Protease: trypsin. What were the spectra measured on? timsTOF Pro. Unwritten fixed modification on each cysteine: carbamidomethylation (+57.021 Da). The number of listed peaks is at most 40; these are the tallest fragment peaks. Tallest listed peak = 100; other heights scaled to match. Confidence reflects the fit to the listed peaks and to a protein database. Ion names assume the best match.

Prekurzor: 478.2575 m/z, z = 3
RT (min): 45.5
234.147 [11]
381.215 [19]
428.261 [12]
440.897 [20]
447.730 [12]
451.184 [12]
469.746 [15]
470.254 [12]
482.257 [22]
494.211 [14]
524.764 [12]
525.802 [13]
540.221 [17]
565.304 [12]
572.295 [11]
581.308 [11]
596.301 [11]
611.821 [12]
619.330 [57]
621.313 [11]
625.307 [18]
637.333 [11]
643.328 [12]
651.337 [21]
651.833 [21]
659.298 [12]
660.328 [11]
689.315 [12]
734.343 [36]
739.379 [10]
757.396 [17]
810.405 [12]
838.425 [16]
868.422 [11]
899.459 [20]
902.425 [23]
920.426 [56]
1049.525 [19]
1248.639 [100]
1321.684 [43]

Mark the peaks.
ion	m/z
y2	234.15
y3	381.22
y4	482.26
y8²⁺	524.76
internal WDHT	540.22
y9-H2O²⁺	572.30
y9²⁺	581.31
y5	619.33
y11-H2O²⁺	651.34
y11-NH3²⁺	651.83
y6	734.34
y7-H2O	902.43
y7	920.43
y10	1248.64

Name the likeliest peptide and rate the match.
LASLKWDHTFSK
Match confidence: very high, 99%

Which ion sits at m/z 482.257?
The peak at m/z 482.257 comes from y4, that is, the last 4 residues (TFSK), charge 1+.

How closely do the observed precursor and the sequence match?
Compared with the calculated m/z (478.2576), the error amounts to -0.3 ppm.

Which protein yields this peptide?
TonB-dependent receptor, plug (Fjoh_1438, A5FJZ8), residues 474 to 485.

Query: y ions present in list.
y2, y3, y4, y5, y6, y7, y8, y9 and y10.